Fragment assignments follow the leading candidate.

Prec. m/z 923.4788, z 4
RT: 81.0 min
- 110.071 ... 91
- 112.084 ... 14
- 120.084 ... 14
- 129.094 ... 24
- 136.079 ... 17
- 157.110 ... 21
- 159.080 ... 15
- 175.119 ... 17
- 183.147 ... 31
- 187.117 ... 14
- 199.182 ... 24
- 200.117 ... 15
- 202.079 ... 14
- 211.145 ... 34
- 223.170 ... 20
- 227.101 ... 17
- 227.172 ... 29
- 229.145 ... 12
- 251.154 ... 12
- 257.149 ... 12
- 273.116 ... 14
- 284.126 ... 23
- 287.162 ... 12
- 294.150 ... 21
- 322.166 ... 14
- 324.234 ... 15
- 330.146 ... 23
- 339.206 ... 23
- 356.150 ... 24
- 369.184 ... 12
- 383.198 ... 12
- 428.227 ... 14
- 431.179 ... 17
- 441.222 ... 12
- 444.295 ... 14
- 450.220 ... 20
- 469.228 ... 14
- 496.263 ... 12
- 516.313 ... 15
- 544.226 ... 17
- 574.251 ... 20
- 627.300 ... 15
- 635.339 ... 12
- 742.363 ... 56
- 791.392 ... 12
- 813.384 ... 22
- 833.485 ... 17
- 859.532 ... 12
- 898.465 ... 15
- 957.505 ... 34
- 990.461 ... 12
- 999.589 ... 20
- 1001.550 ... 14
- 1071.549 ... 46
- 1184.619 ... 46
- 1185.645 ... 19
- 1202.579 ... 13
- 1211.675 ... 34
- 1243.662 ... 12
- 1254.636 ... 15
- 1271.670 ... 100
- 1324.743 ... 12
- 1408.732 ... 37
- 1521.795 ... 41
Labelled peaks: y1 = 175.119 | y4 = 516.313 | y9 = 957.505 | y10 = 1071.549 | y11 = 1184.619 | y12 = 1271.670 | y13 = 1408.732 | y14 = 1521.795 | b2 = 227.172 | y1-H2O = 157.110 | y12-NH3 = 1254.636 | b13-NH3 = 1324.743 | a2 = 199.182 | int PAD = 284.126 | int PEEI = 469.228 | immonium H = 110.071
Interpretation: ILNSAGVEPLIHPADVDEDALLHSLNGSAPEEIVR (probable)
Modified residues: none | Precursor error: -1.1 ppm | Cleavages seen: 9 of 34 | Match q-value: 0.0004 | From protein: Nucleoside triphosphate pyrophosphatase (Cgl0705, Q8NSH0) | Residues: 15-49 | Organism: Corynebacterium glutamicum | Order taken from the database: N3-L21, G27-E31, E32-V34

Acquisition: organism=Corynebacterium glutamicum ATCC 13032. Recorded for this sample: strain: ATCC 13032; genotype: wild type; material: cells; medium: glucose minimal medium; time: late exponential phase; treatment: regular iron; dose: 36 µM iron. Proteolysis was carried out with trypsin. Note that the instrument was TripleTOF 6600.